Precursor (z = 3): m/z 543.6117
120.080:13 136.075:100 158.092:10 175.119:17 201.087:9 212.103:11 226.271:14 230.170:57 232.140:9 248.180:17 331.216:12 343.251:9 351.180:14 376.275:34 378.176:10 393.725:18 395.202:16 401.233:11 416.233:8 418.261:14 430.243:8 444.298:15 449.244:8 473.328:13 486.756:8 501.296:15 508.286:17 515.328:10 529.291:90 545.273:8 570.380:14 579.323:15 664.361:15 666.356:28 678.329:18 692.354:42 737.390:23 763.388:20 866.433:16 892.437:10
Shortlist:
- (tmt)-NGQYAEASALYGR - very strong, 99%
Modified residues: a TMT 6/10/11-plex tag on the N-terminus
Chemical formula: C68[13C]4H110N19[15N]O23
Calculated mass: 1627.8157 Da
Error: -1.5 ppm
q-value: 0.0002
Neutral mass: 1627.813 Da
What each peak is:
Y immonium	136.075
y(1)-NH3	158.092
y(1)	175.119
internal AE	201.087
tag ion	230.170
y(2)	232.140
y(3)-NH3	378.176
y(3)	395.202
b(2)	401.233
a(3)	501.296
y(4)	508.286
b(3)	529.291
y(5)	579.323
a(4)	664.361
y(6)	666.356
b(4)	692.354
y(7)	737.390
b(5)	763.388
y(8)	866.433
b(6)	892.437

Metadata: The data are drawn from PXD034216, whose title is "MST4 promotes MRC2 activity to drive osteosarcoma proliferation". Sample organism: Homo sapiens. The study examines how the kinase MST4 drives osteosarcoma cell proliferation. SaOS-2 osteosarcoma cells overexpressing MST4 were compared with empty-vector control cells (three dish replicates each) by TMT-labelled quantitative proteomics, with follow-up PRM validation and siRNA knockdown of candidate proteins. Recorded for this sample: strain: SaOS-2; material: osteosarcoma cells; tmt mix: MST4 overexpression and empty vector control, three replicates each. The digestion used trypsin. MS/MS on Orbitrap Fusion, fragmentation by HCD.